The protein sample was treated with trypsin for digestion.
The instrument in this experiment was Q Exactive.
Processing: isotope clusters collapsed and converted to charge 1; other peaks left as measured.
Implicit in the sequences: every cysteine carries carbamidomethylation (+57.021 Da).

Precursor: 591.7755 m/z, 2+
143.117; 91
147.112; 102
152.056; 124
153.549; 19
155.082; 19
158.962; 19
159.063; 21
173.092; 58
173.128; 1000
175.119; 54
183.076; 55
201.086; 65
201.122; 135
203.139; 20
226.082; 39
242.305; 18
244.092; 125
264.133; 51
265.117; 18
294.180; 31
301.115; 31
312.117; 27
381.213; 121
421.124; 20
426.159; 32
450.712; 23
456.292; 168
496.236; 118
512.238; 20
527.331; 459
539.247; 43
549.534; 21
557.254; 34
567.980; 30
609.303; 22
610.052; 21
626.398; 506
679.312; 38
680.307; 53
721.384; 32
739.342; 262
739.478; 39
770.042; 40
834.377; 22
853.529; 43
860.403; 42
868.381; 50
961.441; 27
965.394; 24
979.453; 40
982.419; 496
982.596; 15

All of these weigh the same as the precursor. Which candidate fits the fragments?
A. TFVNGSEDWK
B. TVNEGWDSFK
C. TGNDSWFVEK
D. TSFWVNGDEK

Final answer: B, TVNEGWDSFK. How many b and y ions match? 1 for A, 8 for B, 1 for C and 1 for D.

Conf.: very high
Ion assignments: 147.112 y1; 173.128 a2; 201.122 b2; 226.082 int NE-H2O; 244.092 int NE; 294.180 y2; 301.115 int NEG; 381.213 y3; 496.236 y4; 739.342 y6; 868.381 y7; 965.394 y8-NH3; 982.419 y8